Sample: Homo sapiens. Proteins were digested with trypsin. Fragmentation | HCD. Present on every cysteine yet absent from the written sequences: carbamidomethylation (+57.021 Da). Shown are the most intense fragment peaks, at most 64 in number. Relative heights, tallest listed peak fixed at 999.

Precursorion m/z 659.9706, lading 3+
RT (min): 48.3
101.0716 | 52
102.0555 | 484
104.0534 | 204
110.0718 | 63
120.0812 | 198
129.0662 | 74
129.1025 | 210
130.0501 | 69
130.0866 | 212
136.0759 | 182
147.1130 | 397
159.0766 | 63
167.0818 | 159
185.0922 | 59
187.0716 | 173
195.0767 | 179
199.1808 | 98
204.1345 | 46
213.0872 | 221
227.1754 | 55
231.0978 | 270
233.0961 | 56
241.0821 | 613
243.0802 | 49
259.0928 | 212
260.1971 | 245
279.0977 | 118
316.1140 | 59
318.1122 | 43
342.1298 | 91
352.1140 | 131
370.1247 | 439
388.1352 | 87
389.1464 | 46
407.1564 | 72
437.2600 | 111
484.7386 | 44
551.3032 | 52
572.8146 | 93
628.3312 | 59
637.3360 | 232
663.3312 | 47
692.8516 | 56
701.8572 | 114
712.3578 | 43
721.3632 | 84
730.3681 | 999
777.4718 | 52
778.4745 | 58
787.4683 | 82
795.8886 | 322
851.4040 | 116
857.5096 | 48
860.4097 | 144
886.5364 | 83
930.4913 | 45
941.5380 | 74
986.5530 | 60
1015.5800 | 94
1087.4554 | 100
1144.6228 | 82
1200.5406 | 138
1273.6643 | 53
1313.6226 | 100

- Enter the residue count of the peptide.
  It has 16 residues.

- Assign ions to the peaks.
  102.06 a1 | 104.05 immonium M | 129.10 y1-18 | 130.09 y1-17 | 147.11 y1 | 159.08 int. GE-28 | 187.07 int. GE | 199.18 int. II-28 | 227.18 int. II | 231.10 a2 | 241.08 b2-18 | 259.09 b2 | 260.20 y2 | 316.11 int. GEE | 318.11 int. EMG | 370.12 b3-18 | 388.14 b3 | 572.81 y9(2+) | 628.33 y10-18(2+) | 637.34 y10(2+) | 692.85 y11-18(2+) | 701.86 y11(2+) | 721.36 y12-18(2+) | 730.37 y12(2+) | 787.47 y6 | 795.89 y13(2+) | 851.40 y14-18(2+) | 860.41 y14(2+) | 886.54 y7 | 1015.58 y8 | 1144.62 y9 | 1273.66 y10

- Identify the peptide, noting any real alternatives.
  EEEMGEEEEVEREIIK, 99%

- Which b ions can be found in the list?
  b2 and b3.